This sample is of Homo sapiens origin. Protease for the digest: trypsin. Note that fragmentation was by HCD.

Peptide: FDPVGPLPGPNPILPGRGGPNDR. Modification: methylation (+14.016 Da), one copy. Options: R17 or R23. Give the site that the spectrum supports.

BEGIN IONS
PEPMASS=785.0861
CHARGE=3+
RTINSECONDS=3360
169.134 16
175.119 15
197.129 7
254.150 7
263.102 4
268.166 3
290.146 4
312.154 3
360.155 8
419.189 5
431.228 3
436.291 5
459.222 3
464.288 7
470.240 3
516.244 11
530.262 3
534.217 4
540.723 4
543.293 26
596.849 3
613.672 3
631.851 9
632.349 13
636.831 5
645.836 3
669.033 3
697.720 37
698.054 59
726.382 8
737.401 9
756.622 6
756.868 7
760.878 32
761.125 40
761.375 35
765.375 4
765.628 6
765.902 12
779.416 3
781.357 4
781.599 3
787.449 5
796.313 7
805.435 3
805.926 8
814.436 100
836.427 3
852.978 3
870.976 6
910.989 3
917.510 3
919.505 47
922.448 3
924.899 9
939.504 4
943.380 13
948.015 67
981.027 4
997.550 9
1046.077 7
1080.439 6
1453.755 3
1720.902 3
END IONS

R17 bears the modification, and the peptide is FDPVGPLPGPNPILPGR[Methyl]GGPNDR. The fragment evidence, y1 at 175.119 and y2 at 290.146, agrees with R17 but not with R23.

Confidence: 0.99
Labelled peaks: 175.119: y1; 290.146: y2; 470.240: y9 2+; 631.851: y12 2+; 737.401: y14 2+; 814.436: y16 2+; 870.976: y17 2+; 919.505: y18 2+; 948.015: y19 2+; 997.550: y20 2+; 1046.077: y21 2+; 697.720: y21 3+; 263.102: b2; 360.155: b3; 459.222: b4; 516.244: b5; 726.382: b7; 922.448: y9-NH3; 805.926: y16-NH3 2+; 910.989: y18-NH3 2+; 939.504: y19-NH3 2+; 431.228: a4; 779.416: precursor-NH3 3+; 169.134: int(PV-CO); 197.129: int(PV); 254.150: int(PVG); 268.166: int(GPL); 312.154: int(DPV); 464.288: int(PVGPL); 632.349: y12 2+ M+1; 698.054: y21 3+ M+1